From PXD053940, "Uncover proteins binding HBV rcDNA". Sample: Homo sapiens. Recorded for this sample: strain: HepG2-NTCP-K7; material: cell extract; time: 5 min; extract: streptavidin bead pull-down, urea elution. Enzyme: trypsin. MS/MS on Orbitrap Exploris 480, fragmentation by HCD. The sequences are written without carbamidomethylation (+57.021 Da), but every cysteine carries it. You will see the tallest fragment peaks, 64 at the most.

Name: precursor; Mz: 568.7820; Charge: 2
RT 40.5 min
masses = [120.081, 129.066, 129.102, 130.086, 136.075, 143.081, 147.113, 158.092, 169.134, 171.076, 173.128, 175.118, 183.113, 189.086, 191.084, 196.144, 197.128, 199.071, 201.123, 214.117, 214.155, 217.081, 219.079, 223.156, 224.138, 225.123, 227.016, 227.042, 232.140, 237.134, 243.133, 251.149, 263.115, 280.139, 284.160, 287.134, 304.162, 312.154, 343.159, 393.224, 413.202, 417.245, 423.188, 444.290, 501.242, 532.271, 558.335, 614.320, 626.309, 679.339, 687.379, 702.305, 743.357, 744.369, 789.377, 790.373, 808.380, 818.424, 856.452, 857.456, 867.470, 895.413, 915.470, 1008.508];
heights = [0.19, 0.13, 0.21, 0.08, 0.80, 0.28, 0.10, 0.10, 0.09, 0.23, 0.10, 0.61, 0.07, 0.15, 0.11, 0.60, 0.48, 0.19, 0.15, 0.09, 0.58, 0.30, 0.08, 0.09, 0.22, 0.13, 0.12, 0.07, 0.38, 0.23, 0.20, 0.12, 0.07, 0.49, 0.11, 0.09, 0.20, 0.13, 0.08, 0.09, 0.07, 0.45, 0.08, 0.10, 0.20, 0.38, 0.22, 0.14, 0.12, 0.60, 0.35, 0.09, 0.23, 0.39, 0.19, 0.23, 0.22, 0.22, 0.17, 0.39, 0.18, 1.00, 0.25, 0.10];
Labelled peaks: 175.118 (y1 +R); 304.162 (y2 +E); 417.245 (y3 +I); 532.271 (y4 +D); 679.339 (y5 +F); 808.380 (y6 +E); 895.413 (y7 +S); 158.092 (y1-17); 287.134 (y2-17); 790.373 (y6-18); 224.138 (b2-18); 225.123 (b2-17); 312.154 (b3-17); 702.305 (b6-18); 214.155 (a2); 120.081 (immonium F)
Putative peptide: QLSEFDIER [confident]
PTMs: none
Theoretical neutral mass: 1135.5510 Da
Share of listed intensity explained: 35%